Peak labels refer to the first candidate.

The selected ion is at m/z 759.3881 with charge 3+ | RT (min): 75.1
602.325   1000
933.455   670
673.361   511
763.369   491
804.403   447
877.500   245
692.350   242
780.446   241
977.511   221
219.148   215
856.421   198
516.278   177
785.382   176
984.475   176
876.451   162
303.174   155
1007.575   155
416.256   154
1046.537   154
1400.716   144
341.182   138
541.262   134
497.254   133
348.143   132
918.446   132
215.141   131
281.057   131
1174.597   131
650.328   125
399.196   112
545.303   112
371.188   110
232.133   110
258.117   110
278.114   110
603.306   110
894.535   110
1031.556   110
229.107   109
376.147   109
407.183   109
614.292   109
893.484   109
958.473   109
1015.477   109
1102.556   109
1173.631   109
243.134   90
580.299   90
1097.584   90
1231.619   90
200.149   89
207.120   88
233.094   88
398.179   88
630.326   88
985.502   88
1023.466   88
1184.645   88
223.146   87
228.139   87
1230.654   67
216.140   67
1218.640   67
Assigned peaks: 219.148 -> a2, 303.174 -> y3, 341.182 -> internal PDK, 416.256 -> y4, 541.262 -> internal PDKEA, 545.303 -> y5, 580.299 -> b11 2+, 602.325 -> y6, 673.361 -> y7, 804.403 -> y8, 918.446 -> b8, 933.455 -> y9, 958.473 -> y19-NH3 2+, 1046.537 -> y10, 1102.556 -> b10, 1174.597 -> y12
Hits:
  VFPDKEAMLAGALEMAGEIAGR 0.99
Elemental formula: C99H162N26O31S2 | Calculated mass: 2275.1341 Da | Order not shown by the fragments: V1-M8, L9-A10, A20-R22

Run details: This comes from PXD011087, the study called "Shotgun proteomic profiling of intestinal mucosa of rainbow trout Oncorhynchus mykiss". Taxon: Oncorhynchus mykiss. Experimental condition: material: posterior intestinal mucosa; treatment: Yersinia ruckeri biotype 2 (A7959-11) bath exposure; time: 3 days post exposure; extract: FASP tryptic digest. Proteolysis was carried out with trypsin. The instrument was TripleTOF 5600.